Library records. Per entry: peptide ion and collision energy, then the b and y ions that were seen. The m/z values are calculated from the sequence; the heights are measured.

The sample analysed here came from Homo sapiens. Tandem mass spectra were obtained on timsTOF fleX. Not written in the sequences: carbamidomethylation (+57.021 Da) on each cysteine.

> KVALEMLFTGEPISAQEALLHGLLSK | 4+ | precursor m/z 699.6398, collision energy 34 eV
{880.56, 25.7}(y8) {881.99, 100.0}(y17++) {932.51, 19.3}(y18++) {932.53, 9.2}(b8) {1006.05, 22.9}(y19++)

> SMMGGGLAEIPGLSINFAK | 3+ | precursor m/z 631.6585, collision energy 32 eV
{705.31, 23.9}(b8) {834.35, 58.7}(b9) {837.95, 33.7}(y17++) {849.48, 88.0}(y8) {946.54, 100.0}(y9) {947.43, 81.5}(b10)
{1059.62, 21.7}(y10)

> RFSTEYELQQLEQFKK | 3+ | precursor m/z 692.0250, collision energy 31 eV
{792.46, 34.3}(y6) {913.41, 100.0}(b7) {920.52, 17.8}(y7) {964.48, 82.2}(b15++) {1026.49, 53.4}(b8) {1048.58, 34.3}(y8)
{1154.55, 34.3}(b9)